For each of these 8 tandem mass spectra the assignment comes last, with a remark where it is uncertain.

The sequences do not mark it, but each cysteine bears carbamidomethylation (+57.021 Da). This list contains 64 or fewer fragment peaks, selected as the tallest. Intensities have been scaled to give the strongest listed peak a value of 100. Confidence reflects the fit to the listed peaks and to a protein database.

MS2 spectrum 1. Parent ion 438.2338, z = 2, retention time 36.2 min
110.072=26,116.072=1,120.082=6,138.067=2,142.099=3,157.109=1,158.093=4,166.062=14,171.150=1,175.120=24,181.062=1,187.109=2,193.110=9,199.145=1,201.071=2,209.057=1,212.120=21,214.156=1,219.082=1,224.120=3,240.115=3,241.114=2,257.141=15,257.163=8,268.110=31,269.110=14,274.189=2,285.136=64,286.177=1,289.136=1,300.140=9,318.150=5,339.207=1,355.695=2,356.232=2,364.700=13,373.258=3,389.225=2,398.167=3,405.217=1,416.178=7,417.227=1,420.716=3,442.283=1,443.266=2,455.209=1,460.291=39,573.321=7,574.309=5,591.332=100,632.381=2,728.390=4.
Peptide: FHMSVVR 0.99
Modified residues: none
Chemical formula: C39H62N12O9S
Calculated mass: 874.4483 Da
Matched intensity: 79%
Backbone bonds with an ion: 6 of 6
Protein: Programmed cell death protein 1 (PDCD1, Q15116)
Interpreted peaks: 110.072 (immonium H), 120.082 (immonium F), 157.109 (y1-H2O), 158.093 (y1-NH3), 171.150 (int(VV-CO)), 175.120 (y1), 187.109 (int(SV)), 199.145 (int(VV)), 201.071 (int(MS-H2O)), 219.082 (int(MS)), 241.114 (int(HM-CO)), 257.141 (a2), 257.163 (y2-NH3), 269.110 (int(HM)), 274.189 (y2), 285.136 (b2), 286.177 (int(SVV)), 300.140 (int(MSV-H2O)), 318.150 (int(MSV)), 355.695 (y6-H2O^2), 356.232 (y3-NH3), 364.700 (y6^2), 373.258 (y3), 398.167 (b3-H2O), 416.178 (b3), 442.283 (y4-H2O), 443.266 (y4-NH3), 455.209 (int(HMSV)), 460.291 (y4), 573.321 (y5-H2O), 574.309 (y5-NH3), 591.332 (y5), 728.390 (y6)

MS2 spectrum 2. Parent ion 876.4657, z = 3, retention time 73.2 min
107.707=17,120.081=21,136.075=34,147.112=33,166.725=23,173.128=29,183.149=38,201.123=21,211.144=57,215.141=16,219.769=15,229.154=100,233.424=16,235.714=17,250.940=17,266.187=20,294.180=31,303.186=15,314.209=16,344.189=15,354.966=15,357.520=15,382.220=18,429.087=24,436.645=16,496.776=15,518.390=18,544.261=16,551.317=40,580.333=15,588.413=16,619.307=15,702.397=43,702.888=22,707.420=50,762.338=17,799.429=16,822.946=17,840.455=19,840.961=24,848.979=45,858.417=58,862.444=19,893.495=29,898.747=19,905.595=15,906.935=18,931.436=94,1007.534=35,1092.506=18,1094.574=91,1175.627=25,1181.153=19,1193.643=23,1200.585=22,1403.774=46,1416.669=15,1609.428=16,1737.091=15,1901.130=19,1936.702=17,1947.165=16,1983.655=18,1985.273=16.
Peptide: SLLSSAENEPPVPLVSNWRPPQPI 0.90
Modified residues: none
Chemical formula: C119H187N31O36
Calculated mass: 2626.3755 Da
Matched intensity: 47%
Backbone bonds with an ion: 11 of 23
Protein: Carbonic anhydrase 3 (CA3, P07451)
Interpreted peaks: 173.128 (a2), 201.123 (b2), 211.144 (y2-H2O), 229.154 (y2), 294.180 (int(PPV)), 314.209 (b3), 544.261 (int(SNWR)), 551.317 (y5), 702.397 (y12^2), 707.420 (y6), 848.979 (y15^2), 893.495 (y7), 931.436 (b9), 1007.534 (y8), 1094.574 (y9), 1175.627 (y10-H2O), 1193.643 (y10), 1403.774 (y12)

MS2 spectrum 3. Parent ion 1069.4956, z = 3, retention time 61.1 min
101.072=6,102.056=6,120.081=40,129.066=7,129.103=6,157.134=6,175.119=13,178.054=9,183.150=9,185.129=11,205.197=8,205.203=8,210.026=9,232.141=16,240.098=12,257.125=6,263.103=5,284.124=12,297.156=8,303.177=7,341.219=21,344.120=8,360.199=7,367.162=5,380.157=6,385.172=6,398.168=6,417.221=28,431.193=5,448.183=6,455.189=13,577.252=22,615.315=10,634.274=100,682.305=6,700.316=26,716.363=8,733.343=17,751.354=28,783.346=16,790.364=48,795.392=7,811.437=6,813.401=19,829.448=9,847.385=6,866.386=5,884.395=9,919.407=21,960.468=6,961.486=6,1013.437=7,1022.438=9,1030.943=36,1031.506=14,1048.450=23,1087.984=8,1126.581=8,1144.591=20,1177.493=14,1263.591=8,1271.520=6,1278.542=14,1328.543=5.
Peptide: (ac)-NDKLAFPGETLSDIPCKTEEEGVGCGGAGR 0.85
Modified residues: acetylation on the N-terminus
Chemical formula: C133H212N38O50S2
Calculated mass: 3205.4656 Da
Matched intensity: 49%
Backbone bonds with an ion: 13 of 29
Protein: Chromatin assembly factor 1 subunit A (CHAF1A, Q13111)
Interpreted peaks: 102.056 (immonium E), 120.081 (immonium F), 129.066 (a1), 157.134 (int(LA-CO)), 175.119 (y1), 185.129 (int(LA)), 232.141 (y2), 284.124 (int(PGE)), 303.177 (y3), 360.199 (y4), 385.172 (int(PGET)), 417.221 (y5), 431.193 (int(FPGE)), 577.252 (y6), 634.274 (y7), 733.343 (y8), 790.364 (y9), 919.407 (y10), 1048.450 (y11), 1177.493 (y12), 1278.542 (y13)

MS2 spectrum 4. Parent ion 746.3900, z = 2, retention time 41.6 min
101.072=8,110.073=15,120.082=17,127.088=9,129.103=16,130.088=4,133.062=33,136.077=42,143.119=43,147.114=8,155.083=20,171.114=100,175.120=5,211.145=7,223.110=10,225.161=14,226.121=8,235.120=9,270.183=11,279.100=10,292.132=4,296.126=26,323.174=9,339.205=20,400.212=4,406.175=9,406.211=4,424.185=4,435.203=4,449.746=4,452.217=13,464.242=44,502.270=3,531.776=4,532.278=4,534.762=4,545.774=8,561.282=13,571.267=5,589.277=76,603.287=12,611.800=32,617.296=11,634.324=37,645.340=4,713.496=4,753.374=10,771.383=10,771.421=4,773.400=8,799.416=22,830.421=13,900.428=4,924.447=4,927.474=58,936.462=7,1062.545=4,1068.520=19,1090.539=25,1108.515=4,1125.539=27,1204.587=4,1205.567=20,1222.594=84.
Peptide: AVVPGPAEHPLQYN 0.99
Modified residues: none
Chemical formula: C68H102N18O20
Calculated mass: 1490.7518 Da
Matched intensity: 70%
Backbone bonds with an ion: 10 of 13
Protein: Eukaryotic translation initiation factor 4E type 2 (EIF4E2, O60573)
Interpreted peaks: 101.072 (immonium Q), 110.073 (immonium H), 127.088 (int(PG-CO)), 133.062 (y1), 136.077 (immonium Y), 143.119 (a2), 155.083 (int(PG)), 171.114 (b2), 211.145 (int(PL)), 226.121 (int(GPA)), 235.120 (int(HP)), 270.183 (b3), 279.100 (y2-NH3), 292.132 (int(QY)), 296.126 (y2), 323.174 (int(PGPA)), 339.205 (int(PLQ)), 406.175 (y3-H2O), 424.185 (y3), 435.203 (int(PAEH)), 452.217 (int(PGPAE)), 502.270 (int(PLQY)), 534.762 (y9^2), 589.277 (int(PGPAEH)), 603.287 (y11-NH3^2), 611.800 (y11^2), 617.296 (y5-NH3), 634.324 (y5), 645.340 (int(PAEHPL)), 771.383 (y6), 900.428 (y7), 1068.520 (y9), 1108.515 (y10-NH3), 1125.539 (y10), 1204.587 (y11-H2O), 1205.567 (y11-NH3), 1222.594 (y11)

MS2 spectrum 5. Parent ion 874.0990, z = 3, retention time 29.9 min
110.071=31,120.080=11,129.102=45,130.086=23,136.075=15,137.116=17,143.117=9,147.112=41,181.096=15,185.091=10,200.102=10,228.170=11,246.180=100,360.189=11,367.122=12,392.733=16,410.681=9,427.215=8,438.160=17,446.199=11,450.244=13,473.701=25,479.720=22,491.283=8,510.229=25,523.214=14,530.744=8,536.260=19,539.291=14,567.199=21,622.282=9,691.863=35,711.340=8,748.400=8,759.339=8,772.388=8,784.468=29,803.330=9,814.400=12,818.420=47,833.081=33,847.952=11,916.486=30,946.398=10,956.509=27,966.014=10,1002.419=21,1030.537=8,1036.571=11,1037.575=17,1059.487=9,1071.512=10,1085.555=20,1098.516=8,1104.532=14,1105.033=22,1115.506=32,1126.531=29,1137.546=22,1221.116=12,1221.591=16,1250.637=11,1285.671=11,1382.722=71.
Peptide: (ac)-M(ox)EGGGAEVHAQLPSLEGDLRGPDVK 0.90
Modified residues: acetylation on the N-terminus and oxidation on M1
Chemical formula: C110H178N32O40S
Calculated mass: 2619.2599 Da
Matched intensity: 45%
Backbone bonds with an ion: 13 of 24
Protein: Neuroblast differentiation-associated protein AHNAK (AHNAK, Q09666)
Interpreted peaks: 110.071 (immonium H), 129.102 (y1-H2O), 130.086 (y1-NH3), 147.112 (y1), 228.170 (y2-H2O), 246.180 (y2), 392.733 (y7^2), 427.215 (int(PSLE)), 450.244 (y8^2), 691.863 (y13^2), 748.400 (y14^2), 784.468 (y7), 847.952 (y16^2), 916.486 (y17^2), 956.509 (y9), 966.014 (y18^2), 1030.537 (y19^2), 1085.555 (y10), 1285.671 (y12), 1382.722 (y13)

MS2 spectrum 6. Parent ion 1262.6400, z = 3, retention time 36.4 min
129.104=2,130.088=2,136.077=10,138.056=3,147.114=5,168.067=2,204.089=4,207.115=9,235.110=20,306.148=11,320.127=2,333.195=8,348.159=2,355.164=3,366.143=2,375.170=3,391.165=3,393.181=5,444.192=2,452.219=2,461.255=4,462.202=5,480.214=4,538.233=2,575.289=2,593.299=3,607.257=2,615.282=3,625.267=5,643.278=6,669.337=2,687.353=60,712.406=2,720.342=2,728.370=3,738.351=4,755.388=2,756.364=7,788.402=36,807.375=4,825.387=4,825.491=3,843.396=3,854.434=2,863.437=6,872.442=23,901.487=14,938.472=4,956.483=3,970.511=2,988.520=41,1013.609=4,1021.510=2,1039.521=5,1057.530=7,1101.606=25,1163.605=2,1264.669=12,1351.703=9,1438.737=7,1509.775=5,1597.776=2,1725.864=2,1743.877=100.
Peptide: SSPVKAGVETTTPSKQSN(deam)NKYAASSYLSLTPEQWK 0.40; or SSPVKAGVETTTPSKQ(deam)SNNKYAASSYLSLTPEQWK 0.20; or SSPVKAGVETTTPSKQSNN(deam)KYAASSYLSLTPEQWK 0.20; or SSPVKAGVETTTPSKQSNNKYAASSYLSLTPEQWK with an M+1 precursor 0.05
Interpreted peaks for the leading candidate: 129.104 (y1-H2O), 130.088 (y1-NH3), 136.077 (immonium Y), 147.114 (y1), 207.115 (int(YA-CO)), 235.110 (int(YA)), 306.148 (int(YAA)), 333.195 (y2), 355.164 (int(PEQ)), 393.181 (int(YAAS)), 444.192 (int(EQW)), 461.255 (y3), 669.337 (y5-H2O), 687.353 (y5), 755.388 (y13^2), 788.402 (y6), 863.437 (y15-H2O^2), 872.442 (y15^2), 901.487 (y7), 970.511 (y8-H2O), 988.520 (y8), 1101.606 (y9), 1264.669 (y10), 1351.703 (y11), 1438.737 (y12), 1509.775 (y13), 1725.864 (y15-H2O), 1743.877 (y15)

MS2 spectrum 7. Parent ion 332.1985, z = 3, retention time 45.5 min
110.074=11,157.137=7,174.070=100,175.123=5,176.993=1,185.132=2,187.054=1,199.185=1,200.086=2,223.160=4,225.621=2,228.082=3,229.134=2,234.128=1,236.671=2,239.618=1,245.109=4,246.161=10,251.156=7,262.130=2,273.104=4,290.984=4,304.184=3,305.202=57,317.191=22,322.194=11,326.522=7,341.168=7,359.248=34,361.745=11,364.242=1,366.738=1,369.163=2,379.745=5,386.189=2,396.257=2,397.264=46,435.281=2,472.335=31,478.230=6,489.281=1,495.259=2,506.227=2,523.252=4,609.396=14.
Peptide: (carb)-TGALHILAR 0.60
Interpreted peaks: 110.074 (immonium H), 262.130 (b5^2), 326.522 (p-NH3^3), 523.252 (b5)

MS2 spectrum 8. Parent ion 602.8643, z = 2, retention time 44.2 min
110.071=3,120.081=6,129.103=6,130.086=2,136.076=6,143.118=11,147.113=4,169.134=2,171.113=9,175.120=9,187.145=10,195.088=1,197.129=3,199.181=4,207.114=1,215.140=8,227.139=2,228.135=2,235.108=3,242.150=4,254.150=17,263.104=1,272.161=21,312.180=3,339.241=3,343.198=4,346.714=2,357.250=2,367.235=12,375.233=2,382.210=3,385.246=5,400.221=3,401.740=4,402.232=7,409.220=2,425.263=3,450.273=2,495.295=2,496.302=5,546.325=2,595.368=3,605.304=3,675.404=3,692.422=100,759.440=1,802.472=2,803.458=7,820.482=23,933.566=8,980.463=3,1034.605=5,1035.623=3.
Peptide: GITLQPVALHR 0.99
Modified residues: none
Chemical formula: C54H93N17O14
Calculated mass: 1203.7088 Da
Matched intensity: 80%
Backbone bonds with an ion: 9 of 10
Protein: YEATS domain-containing protein 2 (YEATS2, Q9ULM3)
Interpreted peaks: 110.071 (immonium H), 143.118 (a2), 169.134 (int(PV-CO)), 171.113 (b2), 175.120 (y1), 187.145 (int(IT-CO)), 197.129 (int(PV)), 215.140 (int(IT)), 242.150 (int(LQ)), 254.150 (b3-H2O), 272.161 (b3), 312.180 (y2), 343.198 (int(TLQ)), 346.714 (y6^2), 357.250 (a4), 367.235 (b4-H2O), 385.246 (b4), 402.232 (y7-NH3^2), 425.263 (y3), 495.295 (b5-H2O), 496.302 (y4), 595.368 (y5), 692.422 (y6), 803.458 (y7-NH3), 820.482 (y7), 933.566 (y8), 1034.605 (y9)

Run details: The biological source of the sample is Homo sapiens. Ions fragmented via HCD.